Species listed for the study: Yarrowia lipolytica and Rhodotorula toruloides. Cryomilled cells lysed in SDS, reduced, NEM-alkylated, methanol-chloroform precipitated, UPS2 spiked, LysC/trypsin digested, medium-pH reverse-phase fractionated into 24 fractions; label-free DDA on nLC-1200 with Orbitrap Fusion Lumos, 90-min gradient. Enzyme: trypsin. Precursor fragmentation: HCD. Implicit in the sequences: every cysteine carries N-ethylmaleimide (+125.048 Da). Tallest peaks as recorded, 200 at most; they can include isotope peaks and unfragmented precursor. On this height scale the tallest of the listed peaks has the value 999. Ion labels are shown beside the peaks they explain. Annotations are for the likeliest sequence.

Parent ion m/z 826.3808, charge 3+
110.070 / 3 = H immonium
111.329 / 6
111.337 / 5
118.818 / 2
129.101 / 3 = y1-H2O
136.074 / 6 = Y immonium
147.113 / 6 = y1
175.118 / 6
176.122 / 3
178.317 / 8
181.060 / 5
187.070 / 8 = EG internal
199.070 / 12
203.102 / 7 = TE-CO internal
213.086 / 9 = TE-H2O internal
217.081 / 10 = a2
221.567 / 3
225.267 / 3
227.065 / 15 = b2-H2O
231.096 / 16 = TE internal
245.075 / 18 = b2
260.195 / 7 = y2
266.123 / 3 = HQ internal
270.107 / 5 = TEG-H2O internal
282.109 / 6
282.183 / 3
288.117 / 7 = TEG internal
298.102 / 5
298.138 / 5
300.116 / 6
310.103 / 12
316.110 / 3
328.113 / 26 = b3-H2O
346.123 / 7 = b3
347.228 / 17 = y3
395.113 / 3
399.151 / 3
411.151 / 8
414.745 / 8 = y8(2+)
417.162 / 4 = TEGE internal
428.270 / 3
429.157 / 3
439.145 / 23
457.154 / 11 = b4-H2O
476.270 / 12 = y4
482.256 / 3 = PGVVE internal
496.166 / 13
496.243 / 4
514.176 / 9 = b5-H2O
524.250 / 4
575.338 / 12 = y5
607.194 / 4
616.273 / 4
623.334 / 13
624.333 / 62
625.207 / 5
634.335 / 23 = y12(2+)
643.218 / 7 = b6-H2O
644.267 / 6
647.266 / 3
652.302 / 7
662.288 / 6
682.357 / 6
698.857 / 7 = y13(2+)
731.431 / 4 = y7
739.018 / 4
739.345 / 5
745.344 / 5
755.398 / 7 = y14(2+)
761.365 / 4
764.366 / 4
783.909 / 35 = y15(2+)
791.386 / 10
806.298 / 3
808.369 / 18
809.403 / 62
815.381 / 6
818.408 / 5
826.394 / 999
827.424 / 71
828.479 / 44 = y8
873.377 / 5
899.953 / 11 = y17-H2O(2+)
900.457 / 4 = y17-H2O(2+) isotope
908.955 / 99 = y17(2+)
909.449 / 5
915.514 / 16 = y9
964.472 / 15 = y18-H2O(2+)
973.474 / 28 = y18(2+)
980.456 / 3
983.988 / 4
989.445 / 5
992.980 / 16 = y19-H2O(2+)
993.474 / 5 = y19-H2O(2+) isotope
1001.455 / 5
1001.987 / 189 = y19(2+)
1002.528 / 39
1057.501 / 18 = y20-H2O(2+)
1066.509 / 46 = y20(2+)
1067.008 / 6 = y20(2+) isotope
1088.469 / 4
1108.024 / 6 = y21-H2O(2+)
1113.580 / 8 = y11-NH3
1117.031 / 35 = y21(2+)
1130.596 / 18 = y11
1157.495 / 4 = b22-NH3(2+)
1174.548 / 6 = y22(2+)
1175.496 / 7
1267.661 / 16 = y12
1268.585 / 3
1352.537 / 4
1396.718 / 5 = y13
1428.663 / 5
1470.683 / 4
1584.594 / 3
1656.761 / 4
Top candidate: EN[+0.9840]TEGEYSGLEHQSSPGVVESLK
Confidence: near certain
Also possible: n/a
Formula: C104H161N27O43 | Calculated mass: 2476.1242 Da | Mass error: -1.4 ppm | Share of listed intensity explained: 37% | Bonds covered: 19 of 22 | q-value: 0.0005 | Order not shown by the fragments: Y7-S8, Q13-S14, G17-V18